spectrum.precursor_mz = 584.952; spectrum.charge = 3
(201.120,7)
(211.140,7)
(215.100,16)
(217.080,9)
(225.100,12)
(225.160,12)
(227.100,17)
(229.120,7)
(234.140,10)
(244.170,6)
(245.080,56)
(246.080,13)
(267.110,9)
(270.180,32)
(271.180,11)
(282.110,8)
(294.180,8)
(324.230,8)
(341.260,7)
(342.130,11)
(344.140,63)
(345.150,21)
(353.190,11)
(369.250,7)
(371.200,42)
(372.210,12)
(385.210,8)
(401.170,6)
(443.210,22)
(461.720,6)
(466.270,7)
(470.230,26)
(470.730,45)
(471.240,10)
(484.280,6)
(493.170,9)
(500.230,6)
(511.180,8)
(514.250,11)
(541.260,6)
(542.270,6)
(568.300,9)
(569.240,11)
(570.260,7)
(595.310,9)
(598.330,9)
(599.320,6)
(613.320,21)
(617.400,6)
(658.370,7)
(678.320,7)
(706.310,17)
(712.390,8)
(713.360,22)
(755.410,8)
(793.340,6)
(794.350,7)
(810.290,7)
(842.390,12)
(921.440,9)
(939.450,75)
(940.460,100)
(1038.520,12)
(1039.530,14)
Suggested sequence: EHEDPSDPQTPLIFK (prob. 50%)
Precursor neutral mass: 1751.834 Da
Annotated peaks:
(201.120,7) n/a
(211.140,7) n/a
(215.100,16) n/a
(217.080,9) n/a
(225.100,12) n/a
(225.160,12) n/a
(227.100,17) n/a
(229.120,7) n/a
(234.140,10) n/a
(244.170,6) n/a
(245.080,56) n/a
(246.080,13) n/a
(267.110,9) b2
(270.180,32) n/a
(271.180,11) n/a
(282.110,8) n/a
(294.180,8) y2
(324.230,8) n/a
(341.260,7) n/a
(342.130,11) n/a
(344.140,63) n/a
(345.150,21) n/a
(353.190,11) n/a
(369.250,7) n/a
(371.200,42) n/a
(372.210,12) n/a
(385.210,8) n/a
(401.170,6) n/a
(443.210,22) n/a
(461.720,6) n/a
(466.270,7) n/a
(470.230,26) n/a
(470.730,45) n/a
(471.240,10) n/a
(484.280,6) n/a
(493.170,9) b4-18
(500.230,6) n/a
(511.180,8) b4
(514.250,11) n/a
(541.260,6) n/a
(542.270,6) n/a
(568.300,9) n/a
(569.240,11) n/a
(570.260,7) n/a
(595.310,9) n/a
(598.330,9) n/a
(599.320,6) n/a
(613.320,21) y11-17^2
(617.400,6) y5
(658.370,7) n/a
(678.320,7) n/a
(706.310,17) n/a
(712.390,8) n/a
(713.360,22) n/a
(755.410,8) n/a
(793.340,6) n/a
(794.350,7) n/a
(810.290,7) b7
(842.390,12) n/a
(921.440,9) n/a
(939.450,75) n/a
(940.460,100) n/a
(1038.520,12) n/a
(1039.530,14) n/a

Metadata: The biological source of the sample is Rattus norvegicus. Digest: trypsin. Spectrometer: Q Exactive HF-X.